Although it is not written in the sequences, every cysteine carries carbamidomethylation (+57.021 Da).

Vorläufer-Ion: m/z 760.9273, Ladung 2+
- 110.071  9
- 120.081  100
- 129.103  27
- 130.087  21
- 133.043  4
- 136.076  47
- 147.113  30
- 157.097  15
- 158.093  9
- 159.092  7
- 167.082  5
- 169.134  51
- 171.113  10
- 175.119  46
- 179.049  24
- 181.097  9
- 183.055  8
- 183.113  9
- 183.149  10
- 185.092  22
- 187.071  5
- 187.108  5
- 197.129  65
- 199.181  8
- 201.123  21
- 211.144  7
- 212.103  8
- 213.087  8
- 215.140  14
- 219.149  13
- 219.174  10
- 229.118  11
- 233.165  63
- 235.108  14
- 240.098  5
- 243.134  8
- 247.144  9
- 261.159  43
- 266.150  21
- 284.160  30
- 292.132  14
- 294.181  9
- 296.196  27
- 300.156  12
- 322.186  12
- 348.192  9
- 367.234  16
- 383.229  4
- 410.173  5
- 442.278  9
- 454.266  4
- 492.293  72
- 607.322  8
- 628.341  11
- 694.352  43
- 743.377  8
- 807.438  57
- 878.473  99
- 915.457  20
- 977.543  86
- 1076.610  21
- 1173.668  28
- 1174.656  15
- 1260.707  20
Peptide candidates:
1) LFSPVVAISN[Deamidated]GLFR: very high, 99%
Formula: C72H113N17O19 | Theoretical neutral mass: 1519.8399 Da | Mass error: +0.1 ppm | Neutral mass: 1519.840 Da
Fragment annotation: 120.081 -> F immonium | 157.097 -> int. SP-CO | 158.093 -> y1-NH3 | 167.082 -> int. SP-H2O | 169.134 -> int. PV-CO | 171.113 -> int. VA | 175.119 -> y1 | 183.113 -> int. IS-H2O | 185.092 -> int. SP | 197.129 -> int. PV | 201.123 -> int. IS | 233.165 -> a2 | 235.108 -> int. FS | 261.159 -> b2 | 266.150 -> int. SPV-H2O | 284.160 -> int. SPV | 296.196 -> int. PVV | 322.186 -> y2 | 348.192 -> b3 | 367.234 -> int. PVVA | 383.229 -> int. SPVV | 492.293 -> y4 | 607.322 -> y5 | 694.352 -> y6 | 807.438 -> y7 | 878.473 -> y8 | 977.543 -> y9 | 1076.610 -> y10 | 1173.668 -> y11 | 1260.707 -> y12

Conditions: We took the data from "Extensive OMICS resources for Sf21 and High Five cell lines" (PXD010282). Species in the dataset: Spodoptera frugiperda and Trichoplusia ni. Sample conditions: strain: Sf21; material: cells; extract: tryptic peptides, high pH reversed-phase prefractionated; method: MaxQuant Andromeda peak list, HCD FTMS. Peptides were generated by digestion with trypsin. Charge deconvolution was applied to those fragments whose charge was readable.